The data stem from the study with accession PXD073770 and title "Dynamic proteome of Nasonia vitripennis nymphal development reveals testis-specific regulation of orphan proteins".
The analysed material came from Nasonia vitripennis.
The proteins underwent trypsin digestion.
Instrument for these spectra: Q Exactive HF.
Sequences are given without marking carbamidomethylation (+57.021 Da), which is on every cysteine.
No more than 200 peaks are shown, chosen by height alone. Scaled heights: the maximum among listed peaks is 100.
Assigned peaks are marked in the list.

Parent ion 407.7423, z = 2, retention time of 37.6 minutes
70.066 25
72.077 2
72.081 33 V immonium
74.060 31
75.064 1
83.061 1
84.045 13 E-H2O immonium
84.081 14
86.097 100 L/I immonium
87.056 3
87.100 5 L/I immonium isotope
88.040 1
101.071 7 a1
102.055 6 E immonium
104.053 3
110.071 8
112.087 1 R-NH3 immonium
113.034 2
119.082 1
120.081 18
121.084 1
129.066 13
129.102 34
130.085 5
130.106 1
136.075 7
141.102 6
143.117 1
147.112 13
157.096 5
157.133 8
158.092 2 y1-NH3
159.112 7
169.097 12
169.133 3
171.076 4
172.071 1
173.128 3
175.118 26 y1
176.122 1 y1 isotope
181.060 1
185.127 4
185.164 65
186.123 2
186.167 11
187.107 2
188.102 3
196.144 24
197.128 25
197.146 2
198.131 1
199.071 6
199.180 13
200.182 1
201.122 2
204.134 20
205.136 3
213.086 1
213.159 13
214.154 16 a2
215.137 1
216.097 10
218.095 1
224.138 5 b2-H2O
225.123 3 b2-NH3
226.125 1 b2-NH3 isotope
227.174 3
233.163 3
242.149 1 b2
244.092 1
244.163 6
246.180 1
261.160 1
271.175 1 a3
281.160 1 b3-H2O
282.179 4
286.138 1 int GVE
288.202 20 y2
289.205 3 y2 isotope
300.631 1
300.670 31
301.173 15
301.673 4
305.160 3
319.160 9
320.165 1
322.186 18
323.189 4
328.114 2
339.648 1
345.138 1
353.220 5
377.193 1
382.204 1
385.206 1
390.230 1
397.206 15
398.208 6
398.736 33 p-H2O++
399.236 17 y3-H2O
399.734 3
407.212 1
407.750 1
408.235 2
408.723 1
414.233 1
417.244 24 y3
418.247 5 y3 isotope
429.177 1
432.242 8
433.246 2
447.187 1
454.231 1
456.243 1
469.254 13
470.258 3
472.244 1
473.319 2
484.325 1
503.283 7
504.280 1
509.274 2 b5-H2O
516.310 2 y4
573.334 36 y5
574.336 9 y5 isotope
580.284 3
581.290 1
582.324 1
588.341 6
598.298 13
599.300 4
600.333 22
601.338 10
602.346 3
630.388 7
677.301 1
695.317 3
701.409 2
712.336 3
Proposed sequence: QIGVELR
How sure: 0.99
Runners-up: nothing close
Molecular formula: C35H63N11O11
Theoretical neutral mass: 813.4709 Da
Precursor mass error: -1.0 ppm
Cleavages seen: 5 of 6
Measured neutral mass: 813.470 Da
Residues whose order the peaks leave open: Q1-I2